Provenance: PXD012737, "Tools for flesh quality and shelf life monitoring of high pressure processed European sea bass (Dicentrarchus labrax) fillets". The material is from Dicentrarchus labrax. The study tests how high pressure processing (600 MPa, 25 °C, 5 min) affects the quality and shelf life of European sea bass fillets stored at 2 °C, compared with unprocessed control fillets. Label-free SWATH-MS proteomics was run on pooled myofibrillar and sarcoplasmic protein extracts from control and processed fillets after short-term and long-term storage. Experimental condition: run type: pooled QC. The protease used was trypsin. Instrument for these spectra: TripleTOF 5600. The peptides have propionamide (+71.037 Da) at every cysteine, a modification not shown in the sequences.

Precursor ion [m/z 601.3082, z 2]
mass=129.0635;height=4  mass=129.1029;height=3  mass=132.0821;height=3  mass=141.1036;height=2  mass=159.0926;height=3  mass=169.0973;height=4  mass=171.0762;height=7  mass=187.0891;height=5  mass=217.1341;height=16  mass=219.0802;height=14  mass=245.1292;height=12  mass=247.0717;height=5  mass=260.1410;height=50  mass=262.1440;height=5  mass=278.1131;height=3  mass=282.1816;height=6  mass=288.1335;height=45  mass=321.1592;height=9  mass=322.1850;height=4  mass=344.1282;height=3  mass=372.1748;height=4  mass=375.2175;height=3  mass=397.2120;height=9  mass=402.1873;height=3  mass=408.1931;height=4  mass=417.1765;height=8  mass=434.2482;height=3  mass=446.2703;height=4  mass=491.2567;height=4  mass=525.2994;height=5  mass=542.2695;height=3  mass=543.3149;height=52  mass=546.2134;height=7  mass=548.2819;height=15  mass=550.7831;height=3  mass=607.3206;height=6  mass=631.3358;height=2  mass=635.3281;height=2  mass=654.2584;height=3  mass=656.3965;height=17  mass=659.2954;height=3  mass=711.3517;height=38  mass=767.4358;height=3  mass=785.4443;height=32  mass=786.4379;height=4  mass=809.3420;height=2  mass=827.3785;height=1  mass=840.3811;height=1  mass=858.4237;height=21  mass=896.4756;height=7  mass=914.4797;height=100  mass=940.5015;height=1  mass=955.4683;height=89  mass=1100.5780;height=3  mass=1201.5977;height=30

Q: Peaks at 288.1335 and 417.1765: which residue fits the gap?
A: The distance between the peaks is 129.0430, which fits the residue mass of glutamate (E), 129.0426.

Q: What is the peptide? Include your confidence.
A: TWEEIPALDK, very high

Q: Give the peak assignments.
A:
129.1029 y1-H2O
141.1036 int PA-CO
159.0926 immonium W
169.0973 int PA
260.1410 a2
262.1440 y2
282.1816 int IPA
288.1335 b2
372.1748 int EEI
375.2175 y3
417.1765 b3
525.2994 y5-H2O
542.2695 y9-NH3 2+
543.3149 y5
546.2134 b4
550.7831 y9 2+
656.3965 y6
659.2954 b5
767.4358 y7-H2O
785.4443 y7
827.3785 b7
896.4756 y8-H2O
914.4797 y8
1100.5780 y9

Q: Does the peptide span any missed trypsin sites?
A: It has none.

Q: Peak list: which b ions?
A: b2, b3, b4, b5 and b7.